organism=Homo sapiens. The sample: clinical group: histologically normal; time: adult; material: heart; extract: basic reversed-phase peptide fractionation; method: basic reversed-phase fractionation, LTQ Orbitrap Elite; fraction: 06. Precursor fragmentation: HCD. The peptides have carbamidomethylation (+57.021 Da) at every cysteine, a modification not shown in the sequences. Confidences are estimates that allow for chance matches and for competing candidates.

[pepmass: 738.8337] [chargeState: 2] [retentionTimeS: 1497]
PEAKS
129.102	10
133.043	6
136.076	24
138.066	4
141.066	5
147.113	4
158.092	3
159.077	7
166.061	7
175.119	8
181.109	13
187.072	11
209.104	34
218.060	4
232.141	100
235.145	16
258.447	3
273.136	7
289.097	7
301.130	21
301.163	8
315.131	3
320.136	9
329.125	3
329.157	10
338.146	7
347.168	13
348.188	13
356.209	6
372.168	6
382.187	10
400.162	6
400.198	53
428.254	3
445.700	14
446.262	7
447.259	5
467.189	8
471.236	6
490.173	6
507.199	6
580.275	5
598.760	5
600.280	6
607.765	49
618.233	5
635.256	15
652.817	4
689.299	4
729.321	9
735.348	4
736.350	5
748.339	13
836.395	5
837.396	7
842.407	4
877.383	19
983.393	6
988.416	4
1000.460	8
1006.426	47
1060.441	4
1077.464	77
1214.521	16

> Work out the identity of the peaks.
232.141 (y2), 1077.464 (y9), 400.198 (b3), 607.765 (y10^2), 1006.426 (y8), 209.104 (int(HA)), 136.076 (immonium Y), 301.130 (int(YH)), 877.383 (y7), 1214.521 (y10), 235.145 (a2), 635.256 (y5), 347.168 (y3), 748.339 (y6), 181.109 (int(HA-CO)), 382.187 (b3-H2O), 329.157 (y3-H2O), 729.321 (b6), 320.136 (int(HAE-H2O)), 175.119 (y1), 467.189 (int(HAEE)), 273.136 (int(YH-CO)), 289.097 (int(QC)), 338.146 (int(HAE)), 372.168 (int(YHA)), 471.236 (b4), 507.199 (y4), 600.280 (b5), 490.173 (y4-NH3), 133.043 (immonium C(cam)), 598.760 (y10-H2O^2), 618.233 (y5-NH3), 689.299 (y11^2), 842.407 (b7), 988.416 (y8-H2O), 1060.441 (y9-NH3), 158.092 (y1-NH3)

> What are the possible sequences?
VYHAEEIQCN(deam)GR
Chance of being right: 0.99
Likely interfering peptide: ADAGCYTCQVSNK/2 at m/z 737.31, with 147.113 (y1), 187.072 (b2), 315.131 (b4), 348.188 (y3), 447.259 (y4), 735.348 (y6), 836.395 (y7)